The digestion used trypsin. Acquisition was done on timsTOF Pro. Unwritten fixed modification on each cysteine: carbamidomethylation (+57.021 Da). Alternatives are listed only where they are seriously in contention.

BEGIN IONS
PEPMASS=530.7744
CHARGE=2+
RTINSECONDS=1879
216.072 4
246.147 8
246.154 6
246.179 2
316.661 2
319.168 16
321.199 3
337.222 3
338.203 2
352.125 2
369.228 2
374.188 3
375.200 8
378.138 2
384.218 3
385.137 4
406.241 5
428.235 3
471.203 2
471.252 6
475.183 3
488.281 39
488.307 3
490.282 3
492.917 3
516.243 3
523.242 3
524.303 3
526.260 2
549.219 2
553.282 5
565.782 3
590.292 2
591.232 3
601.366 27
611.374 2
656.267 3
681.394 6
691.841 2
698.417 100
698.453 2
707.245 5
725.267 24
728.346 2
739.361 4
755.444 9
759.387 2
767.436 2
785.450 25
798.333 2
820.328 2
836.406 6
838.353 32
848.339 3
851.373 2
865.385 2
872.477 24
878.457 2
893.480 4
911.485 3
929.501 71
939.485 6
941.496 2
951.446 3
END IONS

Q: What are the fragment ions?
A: 246.154 is y2 +AR, 375.200 is y3 +E, 488.281 is y4 +L, 601.366 is y5 +I, 698.417 is y6 +P, 785.450 is y7 +S, 872.477 is y8 +S, 929.501 is y9 +G, 471.252 is y4-NH3, 681.394 is y6-NH3, 767.436 is y7-H2O, 384.218 is y7-H2O^2, 428.235 is y8-NH3^2, 911.485 is y9-H2O, 524.303 is int(PILEA)

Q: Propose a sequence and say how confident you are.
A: MGSSPILEAR
P(correct): 0.99